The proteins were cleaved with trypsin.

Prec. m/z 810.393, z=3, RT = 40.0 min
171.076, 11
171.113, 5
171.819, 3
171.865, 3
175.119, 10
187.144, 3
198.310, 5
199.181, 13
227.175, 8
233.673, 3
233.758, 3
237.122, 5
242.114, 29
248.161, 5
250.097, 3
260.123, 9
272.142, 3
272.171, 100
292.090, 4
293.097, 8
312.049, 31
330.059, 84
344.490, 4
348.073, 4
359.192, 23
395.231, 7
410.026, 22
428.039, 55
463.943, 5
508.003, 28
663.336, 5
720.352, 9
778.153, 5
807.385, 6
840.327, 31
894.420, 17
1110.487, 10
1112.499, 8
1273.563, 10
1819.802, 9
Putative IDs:
* STAVVASQPTITYSESSGEQSATK [90%]
Mods: none
Elemental formula: C101H165N27O42
Calculated mass: 2428.1605 Da
Matched intensity: 22%
Cleavages seen: 9 of 23
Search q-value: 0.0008
Peak identities:
m/z 171.076: b2-H2O+
m/z 242.114: b3-H2O+
m/z 248.161: y2+
m/z 260.123: b3+
m/z 359.192: b4+
m/z 663.336: y6+
m/z 720.352: y7+
m/z 807.385: y8+
m/z 894.420: y9+
m/z 1110.487: y11+
m/z 1273.563: y12+